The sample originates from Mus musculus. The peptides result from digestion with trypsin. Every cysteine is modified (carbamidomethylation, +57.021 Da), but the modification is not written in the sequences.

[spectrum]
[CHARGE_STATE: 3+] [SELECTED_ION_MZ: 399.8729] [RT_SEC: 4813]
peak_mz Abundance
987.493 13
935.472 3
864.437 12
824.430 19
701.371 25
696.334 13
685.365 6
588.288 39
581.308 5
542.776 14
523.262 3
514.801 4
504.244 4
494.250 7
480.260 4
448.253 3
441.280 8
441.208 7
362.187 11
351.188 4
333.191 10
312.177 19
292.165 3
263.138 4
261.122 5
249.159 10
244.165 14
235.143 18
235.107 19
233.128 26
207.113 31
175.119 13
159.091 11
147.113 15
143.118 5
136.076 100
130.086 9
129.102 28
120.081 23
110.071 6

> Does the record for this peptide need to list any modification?
No, none to report.

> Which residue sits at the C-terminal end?
It is arginine (R).

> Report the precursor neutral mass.
Computed: 1196.597 Da. Method: (m/z − 1.00728) × 3.

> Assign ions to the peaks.
136.076	immonium Y
588.288	y4
207.113	YA-CO internal
701.371	y5
120.081	immonium F
312.177	y2
235.107	YA internal
235.143	a2
175.119	y1
864.437	y6
110.071	immonium H
263.138	b2
351.188	y5++
935.472	y7

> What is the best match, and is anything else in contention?
1) VYAYIFEHR | confident

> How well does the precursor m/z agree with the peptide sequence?
The m/z should be 399.8732 in theory, so the error is -0.8 ppm.

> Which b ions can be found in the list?
b2.

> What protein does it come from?
Acetylcholinesterase (Ache, P21836), residues 456 to 464.